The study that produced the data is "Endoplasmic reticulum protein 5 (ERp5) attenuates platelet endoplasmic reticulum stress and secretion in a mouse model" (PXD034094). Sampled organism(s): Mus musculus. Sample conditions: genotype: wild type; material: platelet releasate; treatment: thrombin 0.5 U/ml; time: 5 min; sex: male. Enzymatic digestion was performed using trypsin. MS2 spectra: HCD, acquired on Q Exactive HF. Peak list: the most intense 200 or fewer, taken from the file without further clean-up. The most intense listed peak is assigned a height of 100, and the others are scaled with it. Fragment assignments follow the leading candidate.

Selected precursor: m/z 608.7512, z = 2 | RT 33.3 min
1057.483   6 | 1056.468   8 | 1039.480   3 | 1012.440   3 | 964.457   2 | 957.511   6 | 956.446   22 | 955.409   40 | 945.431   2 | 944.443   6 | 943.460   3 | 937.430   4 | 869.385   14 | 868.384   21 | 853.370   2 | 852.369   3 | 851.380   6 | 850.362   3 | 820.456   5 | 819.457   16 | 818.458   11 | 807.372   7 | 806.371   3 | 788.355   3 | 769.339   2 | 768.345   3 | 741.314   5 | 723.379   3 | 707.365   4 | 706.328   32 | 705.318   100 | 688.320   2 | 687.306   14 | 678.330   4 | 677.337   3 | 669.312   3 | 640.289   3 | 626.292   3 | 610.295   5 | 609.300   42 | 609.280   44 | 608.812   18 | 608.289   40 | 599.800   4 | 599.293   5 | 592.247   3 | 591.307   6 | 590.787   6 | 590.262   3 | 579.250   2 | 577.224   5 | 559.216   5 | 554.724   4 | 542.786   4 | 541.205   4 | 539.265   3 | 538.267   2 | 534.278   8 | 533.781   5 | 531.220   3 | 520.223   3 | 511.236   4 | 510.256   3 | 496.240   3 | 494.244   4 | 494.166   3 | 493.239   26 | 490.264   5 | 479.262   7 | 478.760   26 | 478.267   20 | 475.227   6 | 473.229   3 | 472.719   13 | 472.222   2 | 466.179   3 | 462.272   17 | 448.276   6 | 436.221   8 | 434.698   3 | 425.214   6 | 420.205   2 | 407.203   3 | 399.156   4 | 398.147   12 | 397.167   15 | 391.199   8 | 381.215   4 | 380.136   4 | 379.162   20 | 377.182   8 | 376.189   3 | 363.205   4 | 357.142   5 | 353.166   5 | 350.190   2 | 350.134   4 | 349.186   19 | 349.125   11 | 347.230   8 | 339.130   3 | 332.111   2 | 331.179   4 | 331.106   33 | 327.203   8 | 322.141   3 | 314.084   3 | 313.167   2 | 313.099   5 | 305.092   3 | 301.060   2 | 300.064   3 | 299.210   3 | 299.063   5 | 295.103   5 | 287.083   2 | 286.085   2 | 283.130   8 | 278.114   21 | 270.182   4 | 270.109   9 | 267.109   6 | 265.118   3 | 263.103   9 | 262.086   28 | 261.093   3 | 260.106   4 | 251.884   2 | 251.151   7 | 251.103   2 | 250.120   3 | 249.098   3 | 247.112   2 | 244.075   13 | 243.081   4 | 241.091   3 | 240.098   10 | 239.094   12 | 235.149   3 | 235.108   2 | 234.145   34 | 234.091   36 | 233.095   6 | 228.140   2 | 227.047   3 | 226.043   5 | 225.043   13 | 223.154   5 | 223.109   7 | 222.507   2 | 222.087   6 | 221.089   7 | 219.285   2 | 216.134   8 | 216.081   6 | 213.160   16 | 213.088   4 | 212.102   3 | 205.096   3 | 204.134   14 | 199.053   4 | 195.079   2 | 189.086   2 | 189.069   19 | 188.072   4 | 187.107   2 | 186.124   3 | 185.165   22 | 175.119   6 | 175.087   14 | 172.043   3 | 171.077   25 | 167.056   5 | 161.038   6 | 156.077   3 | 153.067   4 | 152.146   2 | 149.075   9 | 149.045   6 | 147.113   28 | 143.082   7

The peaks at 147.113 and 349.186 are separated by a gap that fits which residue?
The spacing of 202.073 matches tryptophan (W) with oxidation, whose residue mass is 202.074.

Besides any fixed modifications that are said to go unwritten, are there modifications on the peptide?
Yes. Reportable: carbamidomethylation on C1 and oxidation on W9.

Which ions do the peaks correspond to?
147.113 is y1 +K, 349.186 is y2 +W[Oxidation], 436.221 is y3 +S, 493.239 is y4 +G, 705.318 is y6 +PD, 353.166 is y6 2+, 868.384 is y7 +Y, 434.698 is y7 2+, 955.409 is y8 +S, 1056.468 is y9 +T, 262.086 is b2 +C[Carbamidomethyl]T, 331.179 is y2-H2O, 475.227 is y4-H2O, 590.262 is y5-H2O, 687.306 is y6-H2O, 850.362 is y7-H2O, 520.223 is y9-NH3 2+, 244.075 is b2-H2O, 331.106 is b3-H2O, 494.166 is b4-H2O, 234.091 is a2, 270.109 is PDG internal, 357.142 is PDGS internal, 559.216 is PDGSW[Oxidation] internal, 332.111 is b3-H2O 13C, 350.190 is y2 13C, 494.244 is y4 13C, 706.328 is y6 13C, 869.385 is y7 13C

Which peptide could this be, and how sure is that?
C[Carbamidomethyl]TSYPDGSW[Oxidation]K (confidence 0.90)